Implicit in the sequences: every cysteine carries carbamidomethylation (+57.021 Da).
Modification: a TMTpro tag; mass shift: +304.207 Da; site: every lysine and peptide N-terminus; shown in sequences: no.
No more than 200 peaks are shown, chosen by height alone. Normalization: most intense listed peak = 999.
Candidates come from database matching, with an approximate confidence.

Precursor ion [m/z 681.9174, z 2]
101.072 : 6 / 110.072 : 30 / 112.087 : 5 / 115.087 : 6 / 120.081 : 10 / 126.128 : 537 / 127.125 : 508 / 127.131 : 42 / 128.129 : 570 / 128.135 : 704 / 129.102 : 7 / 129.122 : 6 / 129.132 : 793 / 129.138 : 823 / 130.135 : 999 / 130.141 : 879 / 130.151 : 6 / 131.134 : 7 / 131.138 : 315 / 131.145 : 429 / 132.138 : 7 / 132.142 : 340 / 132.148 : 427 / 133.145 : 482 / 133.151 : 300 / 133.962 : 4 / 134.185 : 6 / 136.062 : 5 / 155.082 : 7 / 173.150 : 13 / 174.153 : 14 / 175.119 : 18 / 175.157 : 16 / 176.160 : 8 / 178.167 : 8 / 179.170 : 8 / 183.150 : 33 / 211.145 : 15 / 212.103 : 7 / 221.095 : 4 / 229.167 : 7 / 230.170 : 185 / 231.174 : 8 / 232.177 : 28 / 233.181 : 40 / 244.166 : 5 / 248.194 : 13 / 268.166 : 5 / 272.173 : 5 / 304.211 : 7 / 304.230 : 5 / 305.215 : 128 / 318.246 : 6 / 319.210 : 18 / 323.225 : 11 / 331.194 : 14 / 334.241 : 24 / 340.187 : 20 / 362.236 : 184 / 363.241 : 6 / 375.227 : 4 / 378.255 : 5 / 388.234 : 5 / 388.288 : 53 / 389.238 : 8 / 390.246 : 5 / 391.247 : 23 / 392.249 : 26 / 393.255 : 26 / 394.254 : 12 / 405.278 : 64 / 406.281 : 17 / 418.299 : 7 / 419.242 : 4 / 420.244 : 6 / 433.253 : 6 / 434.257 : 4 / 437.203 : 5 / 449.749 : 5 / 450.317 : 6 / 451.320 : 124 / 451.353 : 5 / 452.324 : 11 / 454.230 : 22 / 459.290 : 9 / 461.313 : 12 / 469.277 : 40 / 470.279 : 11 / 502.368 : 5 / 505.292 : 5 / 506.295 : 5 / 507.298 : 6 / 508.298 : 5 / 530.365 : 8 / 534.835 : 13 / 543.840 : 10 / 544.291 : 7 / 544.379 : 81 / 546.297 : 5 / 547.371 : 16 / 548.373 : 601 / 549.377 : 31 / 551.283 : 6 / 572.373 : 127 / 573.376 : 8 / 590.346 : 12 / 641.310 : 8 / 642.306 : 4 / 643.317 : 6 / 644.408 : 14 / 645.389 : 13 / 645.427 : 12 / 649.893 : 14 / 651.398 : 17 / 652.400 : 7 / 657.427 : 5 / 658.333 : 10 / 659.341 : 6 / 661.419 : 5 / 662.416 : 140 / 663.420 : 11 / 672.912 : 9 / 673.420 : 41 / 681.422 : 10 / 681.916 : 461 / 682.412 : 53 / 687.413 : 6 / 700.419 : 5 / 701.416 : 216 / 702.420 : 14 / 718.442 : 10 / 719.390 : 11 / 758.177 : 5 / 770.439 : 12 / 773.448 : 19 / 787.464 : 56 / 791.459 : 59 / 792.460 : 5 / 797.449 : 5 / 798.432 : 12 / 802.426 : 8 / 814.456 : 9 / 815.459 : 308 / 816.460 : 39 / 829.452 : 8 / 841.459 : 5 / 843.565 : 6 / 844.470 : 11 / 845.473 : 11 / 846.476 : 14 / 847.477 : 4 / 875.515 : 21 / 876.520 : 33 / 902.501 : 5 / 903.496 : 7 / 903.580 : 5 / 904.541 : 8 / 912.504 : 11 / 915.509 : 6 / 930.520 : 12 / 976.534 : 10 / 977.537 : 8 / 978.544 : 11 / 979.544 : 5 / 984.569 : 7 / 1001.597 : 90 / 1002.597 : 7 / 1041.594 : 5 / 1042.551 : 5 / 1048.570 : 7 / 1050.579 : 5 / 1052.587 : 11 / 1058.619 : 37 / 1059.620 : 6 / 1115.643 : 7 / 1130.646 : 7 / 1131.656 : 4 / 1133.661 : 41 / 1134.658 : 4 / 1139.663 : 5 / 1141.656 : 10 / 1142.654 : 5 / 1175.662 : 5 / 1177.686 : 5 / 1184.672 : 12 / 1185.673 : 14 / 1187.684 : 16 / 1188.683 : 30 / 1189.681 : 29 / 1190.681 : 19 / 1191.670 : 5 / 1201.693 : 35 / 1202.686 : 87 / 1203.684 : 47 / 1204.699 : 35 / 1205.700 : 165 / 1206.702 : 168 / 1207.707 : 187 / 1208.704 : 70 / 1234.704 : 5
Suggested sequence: GPLENPK (0.99)
Mods: only the fixed ones
Molecular formula: C49[13C]14H105N11[15N]4O17
Calculated mass: 1361.8164 Da
Mass error: +2.8 ppm
Intensity explained: 82%
Backbone bonds with an ion: 6 of 6
Matched peaks: [(126.13, "tag reporter"), (127.13, "tag reporter"), (127.13, "tag reporter"), (128.13, "tag reporter"), (128.14, "tag reporter"), (129.13, "tag reporter"), (129.14, "tag reporter"), (130.14, "tag reporter"), (130.14, "tag reporter"), (131.13, "tag reporter"), (131.14, "tag reporter"), (131.15, "tag reporter"), (132.14, "tag reporter"), (132.14, "tag reporter"), (132.15, "tag reporter"), (133.15, "tag reporter"), (133.15, "tag reporter"), (183.15, "internal PL-CO"), (211.15, "internal PL"), (212.10, "internal NP"), (305.22, "cleaved tag"), (334.24, "a1"), (340.19, "internal PLE"), (362.24, "b1"), (363.24, "b1 M+1"), (451.32, "y1"), (452.32, "y1 M+1"), (454.23, "internal PLEN"), (459.29, "b2"), (530.37, "y2-H2O"), (544.38, "a3"), (548.37, "y2"), (549.38, "y2 M+1"), (551.28, "internal PLENP"), (572.37, "b3"), (573.38, "b3 M+1"), (644.41, "y3-H2O"), (645.39, "y3-NH3"), (662.42, "y3"), (663.42, "y3 M+1"), (672.91, "prec-H2O 2+"), (673.42, "a4"), (681.92, "prec 2+"), (682.41, "prec 2+ M+1"), (701.42, "b4"), (702.42, "b4 M+1"), (773.45, "y4-H2O"), (787.46, "a5"), (791.46, "y4"), (792.46, "y4 M+1"), (797.45, "b5-H2O"), (798.43, "b5-NH3"), (815.46, "b5"), (816.46, "b5 M+1"), (904.54, "y5"), (912.50, "b6"), (984.57, "y6-NH3"), (1001.60, "y6"), (1002.60, "y6 M+1")]

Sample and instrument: Digestion: trypsin. Fragmentation | HCD.